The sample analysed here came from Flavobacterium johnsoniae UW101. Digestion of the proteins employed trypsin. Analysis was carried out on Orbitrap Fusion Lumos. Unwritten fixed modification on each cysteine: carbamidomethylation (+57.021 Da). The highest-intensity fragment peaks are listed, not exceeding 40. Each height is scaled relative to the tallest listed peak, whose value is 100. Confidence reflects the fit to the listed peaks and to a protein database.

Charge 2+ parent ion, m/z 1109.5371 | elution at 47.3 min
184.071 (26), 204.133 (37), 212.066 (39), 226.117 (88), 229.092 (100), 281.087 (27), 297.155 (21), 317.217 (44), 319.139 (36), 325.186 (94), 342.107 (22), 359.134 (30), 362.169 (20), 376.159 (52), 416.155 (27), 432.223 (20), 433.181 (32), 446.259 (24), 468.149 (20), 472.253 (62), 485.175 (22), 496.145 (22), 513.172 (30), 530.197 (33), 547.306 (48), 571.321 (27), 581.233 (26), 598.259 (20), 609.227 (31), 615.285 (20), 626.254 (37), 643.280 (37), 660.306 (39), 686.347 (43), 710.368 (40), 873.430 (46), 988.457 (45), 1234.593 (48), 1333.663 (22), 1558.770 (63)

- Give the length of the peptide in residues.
  It has 19 residues.

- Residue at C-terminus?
  Residue: lysine (K).

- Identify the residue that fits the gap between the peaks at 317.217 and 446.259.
  Gap of 129.042 observed, consistent with residue mass 129.043 for glutamate (E).

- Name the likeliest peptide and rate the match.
  NNFGNLPQVFVDYYTELGK [very high]

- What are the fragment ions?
  y2 (204.133) | b2-NH3 (212.066) | int. PQ (226.117) | b2 (229.092) | y3 (317.217) | int. NFG (319.139) | int. NLP (325.186) | b3-NH3 (359.134) | int. FVD (362.169) | b3 (376.159) | b4-NH3 (416.155) | int. FGNL (432.223) | b4 (433.181) | y4 (446.259) | int. PQVF (472.253) | b5-NH3 (530.197) | y5 (547.306) | int. PQVFV (571.321) | b6-NH3 (643.280) | b6 (660.306) | int. PQVFVD (686.347) | y6 (710.368) | y7 (873.430) | y8 (988.457) | y10 (1234.593) | y11 (1333.663) | y13 (1558.770)

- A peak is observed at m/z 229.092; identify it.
  The peak at m/z 229.092 comes from b2, that is, the first 2 residues (NN), charge 1+.